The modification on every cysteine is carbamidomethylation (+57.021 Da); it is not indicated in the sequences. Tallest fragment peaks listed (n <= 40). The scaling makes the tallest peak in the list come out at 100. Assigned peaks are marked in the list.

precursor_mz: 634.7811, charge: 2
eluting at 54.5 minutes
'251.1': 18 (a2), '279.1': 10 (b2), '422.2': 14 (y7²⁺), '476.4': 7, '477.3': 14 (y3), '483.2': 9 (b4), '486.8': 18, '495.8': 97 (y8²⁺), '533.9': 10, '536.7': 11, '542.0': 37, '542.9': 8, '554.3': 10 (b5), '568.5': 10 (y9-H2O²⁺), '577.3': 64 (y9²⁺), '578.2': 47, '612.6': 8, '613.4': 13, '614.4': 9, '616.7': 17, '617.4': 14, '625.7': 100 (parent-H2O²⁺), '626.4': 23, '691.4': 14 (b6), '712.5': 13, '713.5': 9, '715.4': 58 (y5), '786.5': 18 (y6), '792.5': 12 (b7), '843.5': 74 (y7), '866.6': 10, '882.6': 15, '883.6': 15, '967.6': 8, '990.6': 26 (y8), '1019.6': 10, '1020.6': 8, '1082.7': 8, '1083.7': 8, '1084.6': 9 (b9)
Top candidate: DYFGAHTYER[Label:13C(6)15N(4)], confident
Chemical formula: C51[13C]6H75N11[15N]4O18
Calculated monoisotopic mass: 1267.5497 Da
Precursor error: -1.6 ppm
Explained intensity: 63%
Protein: 6-phosphogluconate dehydrogenase, decarboxylating (gnd, Q931R3)
Position in protein: 445-454
Taxon: Staphylococcus aureus
Measured neutral mass: 1267.548 Da

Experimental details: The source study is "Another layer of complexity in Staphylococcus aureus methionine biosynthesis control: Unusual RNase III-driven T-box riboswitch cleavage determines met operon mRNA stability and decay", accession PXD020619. The material is from Staphylococcus aureus subsp. aureus str. Newman. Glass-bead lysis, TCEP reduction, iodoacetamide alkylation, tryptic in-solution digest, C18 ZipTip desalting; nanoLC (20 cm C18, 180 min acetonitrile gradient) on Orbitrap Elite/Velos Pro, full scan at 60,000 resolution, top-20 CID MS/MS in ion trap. Proteins were cut into peptides with trypsin. Fragmentation type: CID. MS2 resolution: low (0.5 m/z tolerance).